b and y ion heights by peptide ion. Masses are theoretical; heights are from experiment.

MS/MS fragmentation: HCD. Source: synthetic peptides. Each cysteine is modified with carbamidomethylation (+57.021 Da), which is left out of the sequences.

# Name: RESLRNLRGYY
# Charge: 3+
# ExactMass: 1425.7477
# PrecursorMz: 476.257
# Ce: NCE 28
Ion m/z               relative abundance    assignment
-----------------------------------------------------------------
182.081               999                   y1+
286.151               208                   b2+
321.688               435                   b5++
345.145               104                   y2+
373.183               226                   b3+
378.709               178                   b6++
435.251               106                   b7++
471.251               552                   y7++
486.267               140                   b4+
527.793               111                   y8++
571.309               417                   y9++
635.831               599                   y10++
671.351               300                   y5+
785.394               355                   y6+
//

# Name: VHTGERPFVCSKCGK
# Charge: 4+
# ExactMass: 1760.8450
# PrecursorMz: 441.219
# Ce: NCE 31
Ion m/z               relative abundance    assignment
-----------------------------------------------------------------
147.113               125                   y1+
182.586               7                     y3++
204.134               114                   y2+
237.135               822                   b2+
246.634               20                    y4++
290.150               71                    y5++
338.182               62                    b3+
340.677               29                    b6++
361.509               37                    y9+++
364.165               438                   y3+
370.165               153                   y6++
389.204               54                    b7++
395.204               16                    b4+
413.543               34                    y10+++
419.699               51                    y7++
456.557               12                    y11+++
462.738               231                   b8++
466.903               9                     b12+++
475.564               211                   y12+++
492.260               115                   y4+
509.247               999                   y13+++
520.247               47                    b13+++
524.246               20                    b5+
539.254               84                    b14+++
541.760               141                   y9++
554.933               383                   y14+++
579.292               300                   y5+
592.287               20                    b10++
619.810               42                    y10++
635.803               12                    b11++
680.347               9                     b6+
684.332               98                    y11++
712.842               400                   y12++
739.323               284                   y6+
763.366               147                   y13++
838.391               48                    y7+
924.469               7                     b8+
985.459               11                    y8+
1082.512              16                    y9+
//

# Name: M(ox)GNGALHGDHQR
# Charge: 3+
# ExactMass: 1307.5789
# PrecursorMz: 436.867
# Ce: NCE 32
Ion m/z               relative abundance    assignment
-----------------------------------------------------------------
175.119               199                   y1+
205.064               78                    b2+
220.622               87                    y3++
303.178               133                   y2+
306.646               139                   y5++
319.107               31                    b3+
375.176               818                   y6++
431.718               214                   y7++
440.236               595                   y3+
447.166               33                    b5+
467.236               63                    y8++
495.747               281                   y9++
552.768               113                   y10++
555.263               141                   y4+
560.250               57                    b6+
581.279               165                   y11++
612.285               999                   y5+
749.344               380                   y6+
862.428               79                    y7+
//

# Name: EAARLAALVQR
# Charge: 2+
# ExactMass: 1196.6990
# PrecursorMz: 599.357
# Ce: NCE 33
Ion m/z               relative abundance    assignment
-----------------------------------------------------------------
175.119               999                   y1+
201.087               117                   b2+
303.178               97                    y2+
428.225               126                   b4+
499.317               85                    y9++
515.330               140                   y4+
534.835               653                   y10++
586.367               324                   y5+
657.404               519                   y6+
683.383               250                   b7+
770.488               578                   y7+
796.468               564                   b8+
895.536               502                   b9+
1023.595              455                   b10+
//

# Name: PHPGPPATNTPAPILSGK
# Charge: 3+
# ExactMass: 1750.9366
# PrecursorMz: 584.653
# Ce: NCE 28
Ion m/z               relative abundance    assignment
-----------------------------------------------------------------
147.113               52                    y1+
204.134               32                    y2+
235.119               497                   b2+
243.627               21                    b5++
291.166               64                    y3+
292.153               46                    b6++
307.697               94                    y6++
327.672               35                    b7++
378.195               58                    b8++
389.193               39                    b4+
391.742               361                   y8++
404.250               28                    y4+
435.217               197                   b9++
442.266               81                    y9++
485.741               260                   b10++
486.246               166                   b5+
569.786               55                    b12++
614.387               340                   y6+
618.312               31                    b13++
654.336               155                   b7+
674.854               27                    b14++
682.383               47                    y14++
685.424               64                    y7+
755.383               122                   b8+
759.420               84                    y16++
782.477               999                   y8+
869.426               155                   b9+
883.525               97                    y9+
970.474               91                    b10+
997.568               33                    y10+
//

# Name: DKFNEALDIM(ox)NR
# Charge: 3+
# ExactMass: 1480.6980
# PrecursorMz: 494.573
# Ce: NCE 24
Ion m/z               relative abundance    assignment
-----------------------------------------------------------------
175.119               19                    y1+
218.602               9                     y3++
244.129               38                    b2+
253.124               3                     b4++
275.144               116                   y4++
289.162               92                    y2+
317.645               123                   b5++
332.658               83                    y5++
353.164               107                   b6++
389.200               134                   y6++
391.198               17                    b3+
409.706               16                    b7++
424.718               9                     y7++
436.197               379                   y3+
467.219               27                    b8++
489.240               8                     y8++
505.241               49                    b4+
523.761               2                     b9++
546.261               2                     y9++
549.281               336                   y4+
597.279               3                     b10++
619.795               5                     y10++
634.283               415                   b5+
664.308               999                   y5+
683.843               3                     y11++
705.320               572                   b6+
777.392               347                   y6+
818.404               62                    b7+
848.429               30                    y7+
933.431               161                   b8+
977.472               2                     y8+
1046.515              10                    b9+
//